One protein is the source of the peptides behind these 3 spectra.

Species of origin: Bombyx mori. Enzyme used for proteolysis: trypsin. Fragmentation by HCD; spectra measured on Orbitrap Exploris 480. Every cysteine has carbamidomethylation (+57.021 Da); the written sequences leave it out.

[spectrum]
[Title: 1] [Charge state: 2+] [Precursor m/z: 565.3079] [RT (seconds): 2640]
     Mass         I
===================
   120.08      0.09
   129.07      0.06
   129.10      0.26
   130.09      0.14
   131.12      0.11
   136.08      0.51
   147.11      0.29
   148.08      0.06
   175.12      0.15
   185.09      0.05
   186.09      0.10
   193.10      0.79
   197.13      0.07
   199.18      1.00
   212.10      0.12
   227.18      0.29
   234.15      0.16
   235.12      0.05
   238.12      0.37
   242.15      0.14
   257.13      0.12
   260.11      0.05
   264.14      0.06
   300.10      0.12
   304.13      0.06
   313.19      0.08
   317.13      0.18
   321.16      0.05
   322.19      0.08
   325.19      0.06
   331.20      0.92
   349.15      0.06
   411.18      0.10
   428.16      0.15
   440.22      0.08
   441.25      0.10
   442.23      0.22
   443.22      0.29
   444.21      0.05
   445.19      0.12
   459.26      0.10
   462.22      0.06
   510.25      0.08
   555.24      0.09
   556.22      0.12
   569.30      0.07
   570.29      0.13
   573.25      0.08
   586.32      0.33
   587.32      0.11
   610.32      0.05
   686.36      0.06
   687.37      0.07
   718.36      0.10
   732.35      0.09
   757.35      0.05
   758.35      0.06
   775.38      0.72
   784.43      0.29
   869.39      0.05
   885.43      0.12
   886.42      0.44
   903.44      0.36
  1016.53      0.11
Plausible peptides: {"ILQGMQQPSK": "99%"}
Peaks accounted for:
129.10  y1-H2O
130.09  y1-NH3
147.11  y1
185.09  PS internal
186.09  QG internal
199.18  a2
227.18  b2
234.15  y2
242.15  LQ internal
257.13  QQ internal
260.11  MQ internal
313.19  y3-H2O
317.13  QGM internal
331.20  y3
441.25  y4-H2O
442.23  y4-NH3
443.22  y8-H2O²⁺
445.19  QGMQ internal
459.26  y4
569.30  y5-H2O
570.29  y5-NH3
587.32  y5
718.36  y6
758.35  y7-NH3
775.38  y7
885.43  y8-H2O
886.42  y8-NH3
903.44  y8
1016.53  y9

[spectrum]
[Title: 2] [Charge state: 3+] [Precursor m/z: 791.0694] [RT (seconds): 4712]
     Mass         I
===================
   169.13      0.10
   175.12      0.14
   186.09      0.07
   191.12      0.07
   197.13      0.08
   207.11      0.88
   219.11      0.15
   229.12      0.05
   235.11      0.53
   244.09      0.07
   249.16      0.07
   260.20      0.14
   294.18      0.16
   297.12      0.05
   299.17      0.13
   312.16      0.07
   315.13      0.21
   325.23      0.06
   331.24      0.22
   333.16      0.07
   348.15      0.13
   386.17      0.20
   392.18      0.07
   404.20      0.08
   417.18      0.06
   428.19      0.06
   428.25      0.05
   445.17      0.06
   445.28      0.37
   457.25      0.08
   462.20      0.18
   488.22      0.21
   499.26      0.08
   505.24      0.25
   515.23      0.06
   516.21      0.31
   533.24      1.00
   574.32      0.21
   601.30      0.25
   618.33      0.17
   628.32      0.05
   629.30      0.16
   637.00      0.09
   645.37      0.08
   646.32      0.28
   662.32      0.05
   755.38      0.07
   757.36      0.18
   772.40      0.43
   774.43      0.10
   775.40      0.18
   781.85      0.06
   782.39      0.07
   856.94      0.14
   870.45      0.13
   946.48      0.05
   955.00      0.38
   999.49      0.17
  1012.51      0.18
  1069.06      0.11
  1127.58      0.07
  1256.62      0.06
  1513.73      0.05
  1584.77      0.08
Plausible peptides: {"AYIDPVKAEQEKELGNEYFK": "99%"}
Peaks accounted for:
207.11  a2
235.11  b2
294.18  y2
312.16  DPV internal
325.23  PVK internal
392.18  YID internal
428.25  VKAE internal
457.25  y3
757.36  y6
856.94  y14²⁺
870.45  y7
946.48  y16-NH3²⁺
955.00  y16²⁺
999.49  y8
1012.51  y17²⁺
1069.06  y18²⁺
1127.58  y9
1256.62  y10
1513.73  y12
1584.77  y13

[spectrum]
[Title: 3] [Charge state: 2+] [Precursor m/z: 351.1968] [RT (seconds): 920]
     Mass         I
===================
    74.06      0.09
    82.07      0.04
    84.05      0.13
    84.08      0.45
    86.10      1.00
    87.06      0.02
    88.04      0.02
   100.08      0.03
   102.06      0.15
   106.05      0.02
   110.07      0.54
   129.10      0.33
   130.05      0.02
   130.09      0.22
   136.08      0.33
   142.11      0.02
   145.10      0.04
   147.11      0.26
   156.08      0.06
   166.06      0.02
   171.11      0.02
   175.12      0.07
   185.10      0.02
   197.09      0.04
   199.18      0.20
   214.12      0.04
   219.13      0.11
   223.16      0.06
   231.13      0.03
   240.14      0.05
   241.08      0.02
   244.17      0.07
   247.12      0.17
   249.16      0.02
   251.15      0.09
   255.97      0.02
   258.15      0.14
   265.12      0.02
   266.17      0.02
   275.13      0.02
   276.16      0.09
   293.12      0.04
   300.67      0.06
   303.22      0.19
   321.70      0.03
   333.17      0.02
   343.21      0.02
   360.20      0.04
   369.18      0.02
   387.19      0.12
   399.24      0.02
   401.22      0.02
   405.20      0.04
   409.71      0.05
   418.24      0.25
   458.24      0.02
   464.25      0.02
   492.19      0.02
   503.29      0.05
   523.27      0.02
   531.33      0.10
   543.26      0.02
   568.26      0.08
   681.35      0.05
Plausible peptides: {"TPSTAPK": "99%"}
Peaks accounted for:
74.06  a1
84.08  immonium K-NH3
129.10  y1-H2O
130.09  y1-NH3
147.11  y1
171.11  a2
244.17  y2
258.15  a3
300.67  y6²⁺
387.19  b4
503.29  y5

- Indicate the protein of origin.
  Stress-induced-phosphoprotein 1 (HOP, Q5CCL7).

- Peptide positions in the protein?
  TPSTAPK (200-206), AYIDPVKAEQEKELGNEYFK (354-373), ILQGMQQPSK (438-447).

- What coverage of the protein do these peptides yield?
  7% (37 of 541 residues).